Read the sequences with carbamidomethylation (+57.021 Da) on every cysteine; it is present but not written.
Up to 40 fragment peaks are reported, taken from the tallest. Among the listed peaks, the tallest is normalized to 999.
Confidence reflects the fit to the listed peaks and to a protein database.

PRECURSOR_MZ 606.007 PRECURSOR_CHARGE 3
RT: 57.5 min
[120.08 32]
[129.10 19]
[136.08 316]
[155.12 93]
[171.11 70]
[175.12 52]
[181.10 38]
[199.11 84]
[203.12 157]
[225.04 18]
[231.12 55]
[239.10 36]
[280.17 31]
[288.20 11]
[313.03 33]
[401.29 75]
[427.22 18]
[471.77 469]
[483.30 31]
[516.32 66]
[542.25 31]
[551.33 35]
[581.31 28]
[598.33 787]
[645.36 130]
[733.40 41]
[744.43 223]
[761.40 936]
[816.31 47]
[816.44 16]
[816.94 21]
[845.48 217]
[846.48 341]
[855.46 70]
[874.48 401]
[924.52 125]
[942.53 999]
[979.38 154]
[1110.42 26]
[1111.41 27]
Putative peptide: RIAAADYIPTVEDILR (confidence 99%)
PTMs: none
Backbone bonds with an ion: 11 of 15
Observed mass: 1814.999 Da
Order not shown by the fragments: R1-A5
Marked peaks: 136.08 is Imm-Y, 171.11 is internal-PT-CO, 175.12 is y1, 181.10 is internal-PT-H2O, 199.11 is internal-PT, 288.20 is y2, 401.29 is y3, 427.22 is internal-PTVE, 471.77 is y8++, 483.30 is b5, 516.32 is y4, 542.25 is internal-PTVED, 581.31 is b6-NH3, 598.33 is b6, 645.36 is y5, 733.40 is a7, 744.43 is y6, 761.40 is b7, 845.48 is y7, 846.48 is a8, 874.48 is b8, 924.52 is y8-H2O, 942.53 is y8

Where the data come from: The sample analysed here came from Homo sapiens. Note that fragmentation was by HCD.